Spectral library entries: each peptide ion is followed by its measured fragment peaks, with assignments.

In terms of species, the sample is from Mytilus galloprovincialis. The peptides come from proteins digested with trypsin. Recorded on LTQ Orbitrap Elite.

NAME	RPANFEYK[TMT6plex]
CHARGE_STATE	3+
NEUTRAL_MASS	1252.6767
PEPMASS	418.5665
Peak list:
102.05	0.099 = immonium E
110.07	0.217
112.09	0.045 = immonium R-NH3
120.08	0.439 = immonium F
132.08	0.050
136.08	0.231 = immonium Y
141.07	0.126
159.08	0.075
159.09	0.207
175.12	0.159
187.07	0.049
187.09	0.027
195.08	0.115
207.09	0.032
230.17	0.256 = intact tag
246.12	0.065
248.18	0.027
251.25	0.268
253.25	0.325
254.16	0.057 = b2
255.25	0.182
255.26	0.123
257.26	0.436
259.26	0.283
259.27	0.219
261.27	0.375
276.63	0.035
304.14	0.103
325.20	0.043 = b3
332.14	0.120
376.28	1.000 = y1
394.22	0.038
411.25	0.113 = a4
416.23	0.032
439.24	0.295 = b4
461.18	0.046
487.31	0.042
505.32	0.115
538.33	0.030
539.34	0.315 = y2
542.14	0.032
546.67	0.035
558.31	0.248 = a5
562.35	0.136
586.31	0.053 = b5
649.39	0.108
650.37	0.066 = y3-H2O
677.34	0.053
687.36	0.080 = a6
698.36	0.036
715.35	0.065 = b6
738.39	0.029
739.39	0.056
761.07	0.028
775.27	0.027
775.34	0.028
812.32	0.029
879.80	0.028
910.22	0.030
938.82	0.036
1068.51	0.036
1154.01	0.036
1203.63	0.037
1248.42	0.036
END
Confidence: confident, 99%

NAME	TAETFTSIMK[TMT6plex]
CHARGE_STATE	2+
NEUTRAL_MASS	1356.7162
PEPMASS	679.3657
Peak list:
102.05	0.183 = immonium E
120.08	0.425 = immonium F
133.04	0.100
136.08	0.079
145.10	1.000 = a2
155.08	0.087 = b2-H2O
158.09	0.130
171.08	0.076
173.09	0.799 = b2
173.13	0.107
175.12	0.085
185.09	0.147
187.14	0.073
195.08	0.125
201.09	0.211
201.12	0.179
203.10	0.076
203.12	0.052
213.09	0.272
215.14	0.065
221.13	0.285
230.17	0.546 = intact tag
231.10	0.129
247.14	0.055
248.18	0.059
249.12	0.193
251.25	0.699
253.25	0.583
255.25	0.594
257.25	0.566
257.27	0.385
259.26	0.595
259.27	0.615
284.12	0.198 = b3-H2O
284.16	0.092
300.13	0.056
302.13	0.360 = b3
314.15	0.065
318.14	0.103
330.27	0.054
332.16	0.149
344.21	0.170
360.15	0.065
376.28	0.507 = y1
385.17	0.115 = b4-H2O
403.18	0.112 = b4
429.30	0.067
457.30	0.086
461.22	0.179
507.32	0.897 = y2
549.27	0.087
586.34	0.340
620.40	0.303 = y3
655.36	0.076
674.40	0.062
707.43	0.571 = y4
718.37	0.052
746.37	0.071
803.45	0.075
808.48	0.488 = y5
931.48	0.076
955.55	0.138 = y6
1046.51	0.069
1056.59	0.058 = y7
END
Confidence: confident, 99%

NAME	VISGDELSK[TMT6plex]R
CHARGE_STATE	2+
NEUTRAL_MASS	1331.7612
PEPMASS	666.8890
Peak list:
136.08	0.045
175.12	0.283 = y1
185.17	0.704 = a2
188.16	0.030
213.16	0.208 = b2
230.17	0.288 = intact tag
251.25	0.215
253.24	0.186
253.25	0.525
255.25	0.365
257.26	0.495
257.27	0.211
259.26	0.455
259.27	0.249
260.09	0.111 = SGD internal
261.27	0.504
302.10	0.033 = GDE internal
361.13	0.040
366.75	0.048
389.13	0.092 = SGDE internal
439.25	0.029
444.28	0.049
444.59	0.036
502.22	0.054
515.35	0.059 = y2-NH3
559.38	0.066
602.38	0.178 = y3-NH3
619.41	0.052 = y3
703.41	0.061
704.41	0.061
715.47	0.066 = y4-NH3
732.49	0.074 = y4
844.51	0.064 = y5-NH3
861.54	0.308 = y5
918.51	0.029
946.50	0.058
948.47	0.030
959.54	0.035 = y6-NH3
963.50	0.037
964.51	0.051
966.49	0.031
976.56	0.080 = y6
1016.55	0.050 = y7-NH3
1033.58	0.138 = y7
1058.54	0.034
1060.58	0.094
1075.57	0.034
1076.57	0.081
1078.59	0.040
1079.58	0.052
1090.60	0.031
1102.61	0.064 = y8-H2O
1103.59	0.351 = y8-NH3
1120.62	1.000 = y8
1156.63	0.046
1157.62	0.097
1160.63	0.113
1174.64	0.170
1175.64	0.513
1177.65	0.076
1178.65	0.276
1216.67	0.044 = y9-NH3
1233.70	0.239 = y9
1332.77	0.181 = parent
END
Confidence: confident, 99%

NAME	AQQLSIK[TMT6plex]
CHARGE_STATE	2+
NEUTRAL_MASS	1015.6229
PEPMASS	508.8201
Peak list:
101.07	0.271 = immonium Q
102.05	0.026
136.08	0.098
146.09	0.031
155.08	0.066
166.05	0.142
172.11	0.054 = a2
173.13	0.109
173.15	0.036
175.12	0.046
183.08	0.329 = b2-NH3
186.15	0.029
188.16	0.060
196.14	0.120
197.13	0.137
200.10	0.572 = b2
201.12	0.039
212.10	0.030
214.16	0.144
217.13	0.084
224.14	0.037
225.12	0.038
230.17	0.548 = intact tag
239.11	0.047
240.10	0.117
242.15	0.071
246.12	0.063
247.11	0.051
248.18	0.027
253.25	0.819
255.25	0.490
255.26	0.621
257.12	0.056
257.25	0.655
259.26	0.464
259.27	0.879
308.16	0.038
311.13	0.100 = b3-NH3
311.17	0.048 = QLS-H2O internal
312.16	0.040
328.16	0.144 = b3
329.18	0.032 = QLS internal
331.22	0.061
351.31	0.035
359.21	0.147
376.28	1.000 = y1
386.26	0.027
402.26	0.030
430.25	0.135
482.24	0.036
489.36	0.379 = y2
527.30	0.029
544.33	0.043
558.38	0.035 = y3-H2O
576.39	0.996 = y3
586.41	0.169
657.45	0.077
671.46	0.027 = y4-H2O
689.48	0.433 = y4
799.52	0.030 = y5-H2O
800.51	0.092 = y5-NH3
817.53	0.161 = y5
858.53	0.114
861.54	0.081
END
Confidence: confident, 99%

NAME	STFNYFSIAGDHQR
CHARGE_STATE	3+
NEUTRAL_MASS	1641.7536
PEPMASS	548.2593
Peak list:
110.07	0.134 = immonium H
116.07	0.248
120.08	1.000 = immonium F
136.08	0.285 = immonium Y
143.08	0.102
146.06	0.022
159.09	0.056
161.09	0.100 = a2
170.06	0.023
171.08	0.058 = b2-H2O
173.13	0.119 = SI-CO internal
175.12	0.135 = y1
189.09	0.078 = b2
201.12	0.029 = SI internal
205.10	0.033
207.11	0.041 = FS-CO internal
217.10	0.101 = FS-H2O internal
221.13	0.081
230.17	0.041
233.09	0.058
234.12	0.033 = FN-CO internal
235.11	0.034 = FS internal
245.09	0.048
246.16	0.037
250.12	0.182 = NY-CO internal
253.25	0.041
257.26	0.029
259.12	0.024
259.27	0.037
261.09	0.031
262.12	0.174 = FN internal
266.12	0.038 = HQ internal
278.11	0.030 = NY internal
283.14	0.071 = YF-CO internal
286.15	0.038 = y2-NH3
303.18	0.062 = y2
310.11	0.035 = GDH internal
311.14	0.029 = YF internal
318.14	0.028 = b3-H2O
353.16	0.044
363.13	0.019
376.28	0.030
380.16	0.075
381.15	0.042 = DHQ internal
398.18	0.029
408.16	0.031
423.21	0.065 = y3-NH3
425.18	0.029 = FNY internal
440.24	0.354 = y3
497.24	0.029
509.21	0.027
538.23	0.019 = y4-NH3
555.26	0.026 = y4
595.26	0.029
612.28	0.187 = y5
623.29	0.018
659.36	0.020
666.30	0.067 = y6-NH3
683.32	0.406 = y6
796.41	0.096 = y7
866.42	0.027 = y8-NH3
883.44	0.245 = y8
1013.48	0.019 = b9-H2O
1030.50	0.112 = y9
END
Confidence: confident, 99%

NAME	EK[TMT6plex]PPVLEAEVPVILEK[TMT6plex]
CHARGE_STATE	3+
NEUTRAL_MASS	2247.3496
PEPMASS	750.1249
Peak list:
165.64	0.104
169.13	0.492
182.46	0.104
192.94	0.112
196.88	0.105
197.13	0.450
198.37	0.104
202.72	0.103
211.09	0.104
228.99	0.111
230.17	0.621 = intact tag
239.01	0.105
253.25	0.398
257.26	0.430
259.26	0.357
259.27	0.216
261.27	0.449
278.47	0.104
312.95	0.117
313.24	0.145
328.13	0.112
331.23	0.132
339.35	0.125
376.28	0.266 = y1
382.71	0.121
405.85	0.117
407.92	0.111
438.16	0.125
451.19	0.118
456.88	0.112
463.31	0.153
463.35	0.135
486.10	0.114
487.31	0.599 = b2
495.41	0.125
505.32	0.308 = y2
531.31	0.125
561.81	0.125
568.66	0.127
579.47	0.132
580.64	0.123
607.34	0.165 = PPVLEA internal
618.40	0.468 = y3
662.57	0.143
731.49	0.329 = y4
762.47	0.147 = b5-H2O
769.37	0.146
780.48	0.225 = b5
789.44	0.154
830.56	0.224 = y5
835.47	0.170
884.63	0.197
893.56	0.271 = b6
895.03	0.191
925.94	0.176
927.61	1.000 = y6
946.52	0.162
1019.49	0.172
1032.95	0.162
1063.85	0.170
1155.22	0.186
1222.68	0.230 = b9
1268.80	0.183
1645.14	0.263
END
Confidence: confident, 99%